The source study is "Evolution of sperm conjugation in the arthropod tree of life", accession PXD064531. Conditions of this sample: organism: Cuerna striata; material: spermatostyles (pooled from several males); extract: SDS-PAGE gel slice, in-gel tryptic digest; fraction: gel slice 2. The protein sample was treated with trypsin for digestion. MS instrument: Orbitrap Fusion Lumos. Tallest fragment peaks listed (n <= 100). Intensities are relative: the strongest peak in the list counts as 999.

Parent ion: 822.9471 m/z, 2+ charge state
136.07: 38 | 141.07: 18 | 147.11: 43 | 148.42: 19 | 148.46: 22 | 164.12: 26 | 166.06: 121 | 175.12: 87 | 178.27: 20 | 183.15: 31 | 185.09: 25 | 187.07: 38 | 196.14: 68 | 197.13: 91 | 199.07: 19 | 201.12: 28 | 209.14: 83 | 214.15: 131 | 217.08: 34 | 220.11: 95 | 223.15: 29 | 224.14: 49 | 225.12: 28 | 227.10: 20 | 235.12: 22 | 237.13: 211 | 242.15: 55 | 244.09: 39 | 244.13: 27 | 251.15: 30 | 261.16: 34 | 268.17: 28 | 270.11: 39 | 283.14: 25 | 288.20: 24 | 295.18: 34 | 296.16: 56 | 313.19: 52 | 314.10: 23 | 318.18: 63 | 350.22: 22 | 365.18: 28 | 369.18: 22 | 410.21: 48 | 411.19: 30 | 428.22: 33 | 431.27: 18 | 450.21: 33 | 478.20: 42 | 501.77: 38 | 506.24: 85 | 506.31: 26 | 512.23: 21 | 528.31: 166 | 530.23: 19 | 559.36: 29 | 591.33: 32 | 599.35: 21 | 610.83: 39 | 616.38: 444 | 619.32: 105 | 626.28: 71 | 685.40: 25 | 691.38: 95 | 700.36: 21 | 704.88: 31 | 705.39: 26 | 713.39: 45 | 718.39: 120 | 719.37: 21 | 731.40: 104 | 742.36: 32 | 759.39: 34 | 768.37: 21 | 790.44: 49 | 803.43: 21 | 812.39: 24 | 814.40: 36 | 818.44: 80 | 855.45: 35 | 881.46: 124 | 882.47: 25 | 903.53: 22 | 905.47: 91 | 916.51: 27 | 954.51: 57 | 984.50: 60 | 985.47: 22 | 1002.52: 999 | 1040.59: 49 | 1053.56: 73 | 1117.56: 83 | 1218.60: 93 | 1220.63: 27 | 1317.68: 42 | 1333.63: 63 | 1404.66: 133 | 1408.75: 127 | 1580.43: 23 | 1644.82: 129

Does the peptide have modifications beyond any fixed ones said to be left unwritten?
No.

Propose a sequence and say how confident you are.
{"VHPDGVHIVYPLGNK": "almost certain, 99%"}

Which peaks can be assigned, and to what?
ion	m/z
b2	237.13
y5	528.31
y13	1408.75
int(PDGVHI)	619.32
y6	691.38
b5	506.24
a2	209.14
y3	318.18
b9	954.51
y9	1040.59
y7	790.44
y1	147.11
int(PDG)	270.11
immonium Y	136.07
b8	855.45
y2	261.16
b8 2+	428.22
b7	742.36
y13 2+	704.88
int(PLG)	268.17
y2-NH3	244.13
y8	903.53
int(VHI)	350.22
int(PDGV)	369.18
y4	431.27